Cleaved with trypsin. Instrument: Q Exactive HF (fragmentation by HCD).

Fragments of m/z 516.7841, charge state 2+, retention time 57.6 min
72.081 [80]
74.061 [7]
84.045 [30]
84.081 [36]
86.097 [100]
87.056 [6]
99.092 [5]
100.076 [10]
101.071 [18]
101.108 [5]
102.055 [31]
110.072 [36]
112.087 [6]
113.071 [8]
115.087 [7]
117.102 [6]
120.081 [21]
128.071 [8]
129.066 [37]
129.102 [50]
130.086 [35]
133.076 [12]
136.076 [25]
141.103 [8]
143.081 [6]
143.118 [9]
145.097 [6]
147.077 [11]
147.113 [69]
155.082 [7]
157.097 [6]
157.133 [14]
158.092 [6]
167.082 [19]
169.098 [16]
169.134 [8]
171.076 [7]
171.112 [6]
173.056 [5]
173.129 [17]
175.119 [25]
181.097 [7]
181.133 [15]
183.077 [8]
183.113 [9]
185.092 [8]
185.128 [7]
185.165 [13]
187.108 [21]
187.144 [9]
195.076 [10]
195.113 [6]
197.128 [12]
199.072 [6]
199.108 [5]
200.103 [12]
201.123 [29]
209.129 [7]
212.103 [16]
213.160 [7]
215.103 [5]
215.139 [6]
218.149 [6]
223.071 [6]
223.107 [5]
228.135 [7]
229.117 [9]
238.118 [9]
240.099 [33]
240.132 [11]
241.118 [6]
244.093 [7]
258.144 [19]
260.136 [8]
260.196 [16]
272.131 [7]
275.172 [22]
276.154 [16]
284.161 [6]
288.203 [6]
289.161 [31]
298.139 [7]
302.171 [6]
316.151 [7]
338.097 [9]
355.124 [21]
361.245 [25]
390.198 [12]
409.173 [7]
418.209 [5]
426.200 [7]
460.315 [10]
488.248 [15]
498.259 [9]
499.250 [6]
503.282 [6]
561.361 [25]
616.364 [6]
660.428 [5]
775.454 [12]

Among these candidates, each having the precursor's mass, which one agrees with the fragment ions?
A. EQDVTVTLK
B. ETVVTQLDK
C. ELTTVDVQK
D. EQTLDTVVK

Selected: A, EQDVTVTLK.

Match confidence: 99%
Ions assigned: 147.11 -> y1+ +K, 260.20 -> y2+ +L, 361.25 -> y3+ +T, 460.32 -> y4+ +V, 561.36 -> y5+ +T, 660.43 -> y6+ +V, 775.45 -> y7+ +D, 129.10 -> y1-H2O+, 130.09 -> y1-NH3+, 240.10 -> b2-H2O+, 355.12 -> b3-H2O+, 102.06 -> a1+, 284.16 -> internal TVT-H2O, 298.14 -> internal DVT-H2O, 302.17 -> internal TVT, 316.15 -> internal DVT, 72.08 -> immonium V, 74.06 -> immonium T, 84.05 -> immonium E-H2O, 84.08 -> immonium K-NH3, 86.10 -> immonium L/I, 101.07 -> immonium Q, 101.11 -> immonium K